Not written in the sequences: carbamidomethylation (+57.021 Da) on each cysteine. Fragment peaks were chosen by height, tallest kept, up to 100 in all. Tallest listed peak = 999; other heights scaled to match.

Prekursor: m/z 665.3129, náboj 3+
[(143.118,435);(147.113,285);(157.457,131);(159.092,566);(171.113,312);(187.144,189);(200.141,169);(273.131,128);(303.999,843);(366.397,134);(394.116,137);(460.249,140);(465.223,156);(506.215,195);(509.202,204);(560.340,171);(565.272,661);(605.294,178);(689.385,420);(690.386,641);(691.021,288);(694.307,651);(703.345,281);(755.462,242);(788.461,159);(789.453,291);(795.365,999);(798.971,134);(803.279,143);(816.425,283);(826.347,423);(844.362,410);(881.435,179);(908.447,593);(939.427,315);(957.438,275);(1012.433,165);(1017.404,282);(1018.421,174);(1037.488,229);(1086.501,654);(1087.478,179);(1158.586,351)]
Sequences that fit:
#1 AGGGDHFTTIELTEENFR | 0.90
Modifications: none
Chemical formula: C86H128N24O31
Precursor mass error: -0.4 ppm
Backbone bonds with an ion: 6 of 17
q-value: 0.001
Source protein: ERC protein 2 isoform X1 (erc2, A0AB32U3W7)
Species: Danio rerio
Measured neutral mass: 1992.917 Da
Order taken from the database: A1-T9, E15-R18
Peak assignments: 565.27: y4 | 694.31: y5 | 795.37: y6 | 826.35: b9-H2O | 844.36: b9 | 908.45: y7 | 939.43: b10-H2O | 957.44: b10 | 1037.49: y8 | 1086.50: b11

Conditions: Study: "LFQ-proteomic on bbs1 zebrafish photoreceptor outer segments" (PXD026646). The sample is from Danio rerio. The sample: material: photoreceptor outer segments (retina); genotype: bbs1 knockout; time: adult, 5 months; extract: sucrose gradient enriched outer segments. Cleavage enzyme: trypsin. MS2 spectra: HCD, acquired on Q Exactive HF.